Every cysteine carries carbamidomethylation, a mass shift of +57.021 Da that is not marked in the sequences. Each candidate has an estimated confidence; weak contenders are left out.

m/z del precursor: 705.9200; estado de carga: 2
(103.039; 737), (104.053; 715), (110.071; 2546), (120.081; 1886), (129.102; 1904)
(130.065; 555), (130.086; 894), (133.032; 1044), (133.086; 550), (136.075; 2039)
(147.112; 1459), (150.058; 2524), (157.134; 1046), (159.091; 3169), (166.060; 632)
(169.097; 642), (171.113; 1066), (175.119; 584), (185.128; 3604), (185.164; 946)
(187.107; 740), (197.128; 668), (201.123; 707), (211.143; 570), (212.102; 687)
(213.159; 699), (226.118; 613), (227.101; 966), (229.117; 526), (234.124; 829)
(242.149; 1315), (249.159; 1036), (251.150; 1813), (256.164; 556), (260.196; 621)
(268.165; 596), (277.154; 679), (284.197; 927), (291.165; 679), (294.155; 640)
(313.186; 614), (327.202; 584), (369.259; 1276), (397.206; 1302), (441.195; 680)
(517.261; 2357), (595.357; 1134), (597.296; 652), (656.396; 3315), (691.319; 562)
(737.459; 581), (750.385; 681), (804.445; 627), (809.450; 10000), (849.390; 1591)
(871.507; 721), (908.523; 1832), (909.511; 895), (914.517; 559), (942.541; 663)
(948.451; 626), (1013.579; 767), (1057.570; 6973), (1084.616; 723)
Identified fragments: none
Candidate: unknown
Neutral mass: 1409.825 Da

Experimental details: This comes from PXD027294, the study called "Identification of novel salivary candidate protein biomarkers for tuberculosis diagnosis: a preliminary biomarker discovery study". The material is from Homo sapiens. Sample conditions: material: saliva. Digestion of the proteins employed trypsin. Acquisition: HCD on Q Exactive.